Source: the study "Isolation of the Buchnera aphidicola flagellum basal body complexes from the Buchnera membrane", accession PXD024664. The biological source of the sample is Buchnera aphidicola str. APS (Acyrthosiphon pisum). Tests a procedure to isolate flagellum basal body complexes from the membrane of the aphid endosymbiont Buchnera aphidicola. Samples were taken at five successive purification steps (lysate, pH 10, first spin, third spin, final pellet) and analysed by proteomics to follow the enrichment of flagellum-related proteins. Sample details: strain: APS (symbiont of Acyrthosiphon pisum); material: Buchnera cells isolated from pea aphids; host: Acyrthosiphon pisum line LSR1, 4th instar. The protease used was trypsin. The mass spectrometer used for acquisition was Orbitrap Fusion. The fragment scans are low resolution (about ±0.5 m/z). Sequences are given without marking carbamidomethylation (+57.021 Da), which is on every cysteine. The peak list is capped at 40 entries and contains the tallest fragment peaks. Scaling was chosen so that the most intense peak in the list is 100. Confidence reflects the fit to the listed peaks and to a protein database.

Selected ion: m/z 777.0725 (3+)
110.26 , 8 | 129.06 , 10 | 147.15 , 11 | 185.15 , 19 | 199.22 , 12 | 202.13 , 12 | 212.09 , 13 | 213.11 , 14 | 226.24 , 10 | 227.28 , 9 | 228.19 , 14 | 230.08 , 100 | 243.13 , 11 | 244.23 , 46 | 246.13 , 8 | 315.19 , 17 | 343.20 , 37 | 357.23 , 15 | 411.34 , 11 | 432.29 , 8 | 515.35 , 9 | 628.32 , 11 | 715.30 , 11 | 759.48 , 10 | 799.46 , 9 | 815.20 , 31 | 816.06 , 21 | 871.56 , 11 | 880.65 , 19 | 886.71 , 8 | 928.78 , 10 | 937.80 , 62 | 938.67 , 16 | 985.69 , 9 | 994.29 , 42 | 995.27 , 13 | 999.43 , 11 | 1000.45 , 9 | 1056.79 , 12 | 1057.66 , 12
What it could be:
#1 DNIINMSLGYSHIITYHLPK (confidence 99%)
PTMs: none; Molecular formula: C106H165N27O30S; Calculated monoisotopic mass: 2328.1936 Da; Matched intensity: 64%; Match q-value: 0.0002; Residues the ladder does not order: D1-N2, S7-L8, G9-I13, I14-H17
Fragment matches: b2+ = 230.08, y16++ = 937.80, y2+ = 244.23, y17++ = 994.29, b3+ = 343.20, y14++ = 815.20, y15++ = 880.65, a3+ = 315.19, y3+ = 357.23, b2-NH3+ = 213.11, b2-H2O+ = 212.09, a2+ = 202.13, y1+ = 147.15, y7+ = 871.56, y12++ = 715.30, y1-H2O+ = 129.06, y2-H2O+ = 226.24